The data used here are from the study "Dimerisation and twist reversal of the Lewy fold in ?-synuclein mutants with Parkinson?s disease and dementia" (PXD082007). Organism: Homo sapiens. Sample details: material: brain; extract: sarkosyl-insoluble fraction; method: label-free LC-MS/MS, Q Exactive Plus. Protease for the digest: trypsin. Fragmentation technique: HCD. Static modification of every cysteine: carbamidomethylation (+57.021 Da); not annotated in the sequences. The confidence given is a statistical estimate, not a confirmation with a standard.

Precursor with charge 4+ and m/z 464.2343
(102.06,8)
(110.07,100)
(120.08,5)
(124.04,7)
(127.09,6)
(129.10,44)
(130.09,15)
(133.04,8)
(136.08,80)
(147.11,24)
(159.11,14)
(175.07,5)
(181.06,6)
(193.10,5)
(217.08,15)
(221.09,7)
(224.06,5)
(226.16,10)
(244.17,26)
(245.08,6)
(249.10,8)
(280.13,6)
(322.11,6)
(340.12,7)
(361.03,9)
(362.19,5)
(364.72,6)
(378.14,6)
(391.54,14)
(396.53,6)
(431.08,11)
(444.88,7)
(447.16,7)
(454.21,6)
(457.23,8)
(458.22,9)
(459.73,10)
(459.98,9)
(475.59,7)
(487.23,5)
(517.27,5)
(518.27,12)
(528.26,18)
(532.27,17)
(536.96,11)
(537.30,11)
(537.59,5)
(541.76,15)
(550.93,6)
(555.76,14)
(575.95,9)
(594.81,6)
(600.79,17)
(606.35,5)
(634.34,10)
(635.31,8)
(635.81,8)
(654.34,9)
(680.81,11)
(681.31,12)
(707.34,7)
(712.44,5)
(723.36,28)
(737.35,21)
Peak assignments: 147.11 [y1]; 244.17 [y2]; 654.34 [y5]; 532.27 [b9 2+]; 600.79 [b10 2+]; 680.81 [b11 2+]; 454.21 [b11 3+]; 737.35 [b12 2+]; 537.59 [b13 3+]; 129.10 [y1-H2O]; 130.09 [y1-NH3]; 226.16 [y2-H2O]; 159.11 [a2]; 459.73 [prec-H2O 4+]; 102.06 [imm(E)]; 110.07 [imm(H)]; 133.04 [imm(C(cam))]; 136.08 [imm(Y)]; 459.98 [prec-H2O 4+ iso1]
Top hit: SVSRYRGQEHCLHPK, 90%
Modified residues: only the fixed ones
Elemental formula: C78H124N28O23S
Monoisotopic mass: 1852.9115 Da
Precursor mass error: -1.8 ppm
Matched intensity: 53%
Bond coverage: 6 of 14
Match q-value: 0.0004
From protein: C-X-C motif chemokine 14 (CXCL14, O95715)
Neutral mass: 1852.908 Da